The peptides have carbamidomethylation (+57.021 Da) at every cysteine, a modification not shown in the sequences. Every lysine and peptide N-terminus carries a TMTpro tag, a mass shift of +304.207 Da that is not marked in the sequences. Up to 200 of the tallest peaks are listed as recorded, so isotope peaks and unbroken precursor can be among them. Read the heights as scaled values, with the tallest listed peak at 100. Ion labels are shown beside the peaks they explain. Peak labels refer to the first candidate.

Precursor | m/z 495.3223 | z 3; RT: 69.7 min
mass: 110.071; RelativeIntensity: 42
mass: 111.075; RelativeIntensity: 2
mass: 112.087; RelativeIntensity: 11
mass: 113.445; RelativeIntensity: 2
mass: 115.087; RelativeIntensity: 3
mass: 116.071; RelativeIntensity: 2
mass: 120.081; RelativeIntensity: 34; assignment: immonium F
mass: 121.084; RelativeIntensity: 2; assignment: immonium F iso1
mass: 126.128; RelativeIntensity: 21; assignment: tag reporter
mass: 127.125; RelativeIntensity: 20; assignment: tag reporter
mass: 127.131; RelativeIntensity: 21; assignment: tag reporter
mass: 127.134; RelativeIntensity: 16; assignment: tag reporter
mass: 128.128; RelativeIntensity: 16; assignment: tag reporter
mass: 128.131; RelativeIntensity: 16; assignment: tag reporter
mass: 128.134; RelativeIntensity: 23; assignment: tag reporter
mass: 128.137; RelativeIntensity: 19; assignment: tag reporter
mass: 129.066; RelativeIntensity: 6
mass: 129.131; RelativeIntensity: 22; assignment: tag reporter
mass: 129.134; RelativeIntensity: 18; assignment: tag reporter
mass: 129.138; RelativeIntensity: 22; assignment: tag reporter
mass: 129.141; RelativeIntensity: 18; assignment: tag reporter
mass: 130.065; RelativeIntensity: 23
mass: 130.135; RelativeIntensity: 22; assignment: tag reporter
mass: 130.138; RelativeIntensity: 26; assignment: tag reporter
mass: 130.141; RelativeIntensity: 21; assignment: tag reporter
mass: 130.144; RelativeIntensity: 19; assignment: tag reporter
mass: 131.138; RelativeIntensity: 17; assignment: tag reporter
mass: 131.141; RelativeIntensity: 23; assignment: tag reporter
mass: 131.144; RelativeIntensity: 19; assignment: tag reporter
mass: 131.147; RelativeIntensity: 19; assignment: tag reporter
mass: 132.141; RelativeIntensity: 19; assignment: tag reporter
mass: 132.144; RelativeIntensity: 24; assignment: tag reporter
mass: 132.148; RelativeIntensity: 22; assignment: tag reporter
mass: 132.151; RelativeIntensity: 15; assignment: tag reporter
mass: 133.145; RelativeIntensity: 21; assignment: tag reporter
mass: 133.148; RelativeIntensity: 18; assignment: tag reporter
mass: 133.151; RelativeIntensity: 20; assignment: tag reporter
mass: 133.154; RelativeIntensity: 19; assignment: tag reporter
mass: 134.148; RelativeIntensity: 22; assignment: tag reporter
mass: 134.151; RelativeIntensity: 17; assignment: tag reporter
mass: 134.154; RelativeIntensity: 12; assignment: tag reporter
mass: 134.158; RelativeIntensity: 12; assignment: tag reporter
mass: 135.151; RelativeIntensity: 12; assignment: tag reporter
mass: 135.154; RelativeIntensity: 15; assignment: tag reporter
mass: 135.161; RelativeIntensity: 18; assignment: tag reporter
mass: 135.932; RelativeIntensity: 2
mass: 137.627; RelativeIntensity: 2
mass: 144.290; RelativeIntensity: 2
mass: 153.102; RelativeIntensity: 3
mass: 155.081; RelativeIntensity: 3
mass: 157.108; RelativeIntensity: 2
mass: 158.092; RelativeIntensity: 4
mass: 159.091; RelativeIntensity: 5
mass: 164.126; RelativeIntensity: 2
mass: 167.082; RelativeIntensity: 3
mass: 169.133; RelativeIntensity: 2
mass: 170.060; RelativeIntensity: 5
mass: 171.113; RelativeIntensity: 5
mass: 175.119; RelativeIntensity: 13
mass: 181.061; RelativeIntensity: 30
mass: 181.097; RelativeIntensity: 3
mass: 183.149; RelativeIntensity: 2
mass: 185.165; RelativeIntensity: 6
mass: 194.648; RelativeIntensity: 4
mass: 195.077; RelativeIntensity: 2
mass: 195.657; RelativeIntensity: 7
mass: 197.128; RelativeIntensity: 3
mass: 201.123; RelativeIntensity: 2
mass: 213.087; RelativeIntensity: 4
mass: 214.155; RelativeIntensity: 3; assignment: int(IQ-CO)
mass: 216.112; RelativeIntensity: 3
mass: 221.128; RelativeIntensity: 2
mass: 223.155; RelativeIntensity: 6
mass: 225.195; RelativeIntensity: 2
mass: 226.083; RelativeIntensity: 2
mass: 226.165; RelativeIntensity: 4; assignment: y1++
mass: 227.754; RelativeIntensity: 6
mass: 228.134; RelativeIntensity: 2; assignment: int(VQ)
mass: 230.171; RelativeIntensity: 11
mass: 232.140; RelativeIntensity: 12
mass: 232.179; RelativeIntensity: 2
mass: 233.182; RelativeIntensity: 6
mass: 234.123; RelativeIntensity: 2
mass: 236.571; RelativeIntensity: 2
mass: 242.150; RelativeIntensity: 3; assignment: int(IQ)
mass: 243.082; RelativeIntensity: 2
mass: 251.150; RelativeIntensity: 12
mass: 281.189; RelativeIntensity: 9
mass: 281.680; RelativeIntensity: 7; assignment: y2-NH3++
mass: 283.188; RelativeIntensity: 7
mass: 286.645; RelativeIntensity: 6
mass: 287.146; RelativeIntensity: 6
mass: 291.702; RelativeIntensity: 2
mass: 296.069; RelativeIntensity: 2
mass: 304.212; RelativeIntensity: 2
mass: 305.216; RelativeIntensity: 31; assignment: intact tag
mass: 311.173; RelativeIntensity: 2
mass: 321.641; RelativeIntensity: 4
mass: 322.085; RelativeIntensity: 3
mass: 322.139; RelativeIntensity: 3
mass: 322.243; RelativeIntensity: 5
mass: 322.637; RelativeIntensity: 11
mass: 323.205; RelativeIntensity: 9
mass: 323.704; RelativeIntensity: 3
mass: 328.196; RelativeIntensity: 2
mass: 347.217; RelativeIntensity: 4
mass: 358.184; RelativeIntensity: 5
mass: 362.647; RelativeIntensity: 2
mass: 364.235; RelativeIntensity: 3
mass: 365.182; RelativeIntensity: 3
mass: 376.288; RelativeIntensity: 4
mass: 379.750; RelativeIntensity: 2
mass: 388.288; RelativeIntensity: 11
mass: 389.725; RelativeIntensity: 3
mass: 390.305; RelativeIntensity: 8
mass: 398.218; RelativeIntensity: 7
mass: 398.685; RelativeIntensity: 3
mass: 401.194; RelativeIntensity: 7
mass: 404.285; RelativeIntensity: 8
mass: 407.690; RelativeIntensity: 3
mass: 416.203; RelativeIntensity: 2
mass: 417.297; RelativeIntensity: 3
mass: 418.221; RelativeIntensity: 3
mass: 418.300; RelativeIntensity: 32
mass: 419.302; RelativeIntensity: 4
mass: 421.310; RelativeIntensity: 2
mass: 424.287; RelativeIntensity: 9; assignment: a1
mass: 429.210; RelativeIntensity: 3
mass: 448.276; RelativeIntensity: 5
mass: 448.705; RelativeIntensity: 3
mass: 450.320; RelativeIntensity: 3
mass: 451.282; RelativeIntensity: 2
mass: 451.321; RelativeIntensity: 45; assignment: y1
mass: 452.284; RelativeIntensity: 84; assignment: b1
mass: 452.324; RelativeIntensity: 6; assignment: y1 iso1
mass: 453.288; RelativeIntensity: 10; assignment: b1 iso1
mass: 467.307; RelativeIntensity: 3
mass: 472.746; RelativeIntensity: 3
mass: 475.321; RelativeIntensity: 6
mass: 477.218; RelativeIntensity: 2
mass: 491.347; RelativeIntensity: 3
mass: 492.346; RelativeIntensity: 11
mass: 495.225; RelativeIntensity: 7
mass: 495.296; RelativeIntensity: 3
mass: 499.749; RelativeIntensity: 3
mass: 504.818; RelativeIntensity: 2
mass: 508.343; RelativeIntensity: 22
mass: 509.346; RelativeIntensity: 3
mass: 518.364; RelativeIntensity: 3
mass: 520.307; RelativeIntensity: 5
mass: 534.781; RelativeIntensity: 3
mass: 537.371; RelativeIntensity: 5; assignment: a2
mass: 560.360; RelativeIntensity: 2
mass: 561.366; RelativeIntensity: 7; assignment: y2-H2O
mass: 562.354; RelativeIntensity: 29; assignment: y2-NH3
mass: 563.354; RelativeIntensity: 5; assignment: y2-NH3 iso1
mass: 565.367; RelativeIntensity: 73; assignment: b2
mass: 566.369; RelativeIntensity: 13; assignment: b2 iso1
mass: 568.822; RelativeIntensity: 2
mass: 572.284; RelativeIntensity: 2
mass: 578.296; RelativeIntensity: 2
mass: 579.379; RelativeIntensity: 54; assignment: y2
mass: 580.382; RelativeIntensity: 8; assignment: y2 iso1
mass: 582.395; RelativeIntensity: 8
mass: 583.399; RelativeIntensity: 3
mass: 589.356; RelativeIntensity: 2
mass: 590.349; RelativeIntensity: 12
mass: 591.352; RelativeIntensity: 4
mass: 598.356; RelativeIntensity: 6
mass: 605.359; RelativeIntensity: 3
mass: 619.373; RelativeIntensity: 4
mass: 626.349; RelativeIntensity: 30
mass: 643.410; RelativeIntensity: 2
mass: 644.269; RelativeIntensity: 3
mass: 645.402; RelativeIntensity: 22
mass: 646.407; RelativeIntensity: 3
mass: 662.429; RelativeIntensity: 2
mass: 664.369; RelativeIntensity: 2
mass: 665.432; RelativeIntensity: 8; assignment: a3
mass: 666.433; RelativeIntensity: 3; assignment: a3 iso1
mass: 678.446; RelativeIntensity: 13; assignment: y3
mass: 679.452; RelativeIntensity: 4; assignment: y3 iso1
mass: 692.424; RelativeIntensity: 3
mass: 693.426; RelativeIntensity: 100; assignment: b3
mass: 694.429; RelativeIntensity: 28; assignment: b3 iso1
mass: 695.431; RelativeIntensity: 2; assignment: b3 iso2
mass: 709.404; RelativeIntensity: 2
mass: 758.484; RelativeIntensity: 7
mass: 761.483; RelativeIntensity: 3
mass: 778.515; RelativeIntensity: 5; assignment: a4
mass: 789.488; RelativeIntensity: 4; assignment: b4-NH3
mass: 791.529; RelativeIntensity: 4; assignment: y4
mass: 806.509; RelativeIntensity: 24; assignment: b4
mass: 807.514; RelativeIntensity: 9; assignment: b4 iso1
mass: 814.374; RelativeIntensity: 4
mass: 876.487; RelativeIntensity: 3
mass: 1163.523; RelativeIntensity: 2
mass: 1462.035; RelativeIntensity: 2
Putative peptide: FIQLVQK
Confidence: secure
PTMs: only the fixed ones
Formula: C58[13C]14H120N12[15N]4O16
Monoisotopic mass: 1482.9419 Da
Precursor error: +2.1 ppm
Species: Homo sapiens
Order taken from the database: none

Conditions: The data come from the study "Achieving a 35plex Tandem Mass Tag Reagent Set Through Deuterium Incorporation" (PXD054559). Species sampled: Homo sapiens. The digestion used trypsin. Precursors were fragmented using HCD.